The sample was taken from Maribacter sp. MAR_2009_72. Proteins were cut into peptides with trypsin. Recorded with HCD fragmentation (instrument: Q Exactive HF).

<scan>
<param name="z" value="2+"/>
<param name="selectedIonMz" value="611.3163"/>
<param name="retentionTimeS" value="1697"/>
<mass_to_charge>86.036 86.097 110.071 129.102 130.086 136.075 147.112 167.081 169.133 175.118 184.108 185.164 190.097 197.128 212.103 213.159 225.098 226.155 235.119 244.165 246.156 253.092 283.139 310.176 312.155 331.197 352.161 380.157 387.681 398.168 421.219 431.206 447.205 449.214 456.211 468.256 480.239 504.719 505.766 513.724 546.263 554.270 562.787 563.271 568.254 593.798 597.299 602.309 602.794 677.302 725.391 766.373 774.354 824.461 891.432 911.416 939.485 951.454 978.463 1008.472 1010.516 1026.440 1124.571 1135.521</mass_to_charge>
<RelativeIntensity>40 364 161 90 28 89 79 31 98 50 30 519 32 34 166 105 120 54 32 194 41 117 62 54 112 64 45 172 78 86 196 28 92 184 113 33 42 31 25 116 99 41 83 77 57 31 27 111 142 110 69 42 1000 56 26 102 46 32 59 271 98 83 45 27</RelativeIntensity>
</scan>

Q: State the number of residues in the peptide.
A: Residue count: 11.

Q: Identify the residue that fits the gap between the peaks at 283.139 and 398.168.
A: A residue mass of 115.027, that of aspartate (D), matches the observed gap of 115.029.

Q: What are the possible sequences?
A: PNADVKEHSPK (0.99)

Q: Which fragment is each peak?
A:
110.071,imm H
129.102,y1-H2O
130.086,y1-NH3
147.112,y1
184.108,a2
212.103,b2
226.155,y2-H2O
244.165,y2
283.139,b3
331.197,y3
380.157,b4-H2O
398.168,b4
468.256,y4
505.766,y9 2+
554.270,y10-NH3 2+
562.787,y10 2+
597.299,y5
602.309,prec-H2O 2+
725.391,y6
824.461,y7
891.432,b8
939.485,y8
978.463,b9
1010.516,y9
1124.571,y10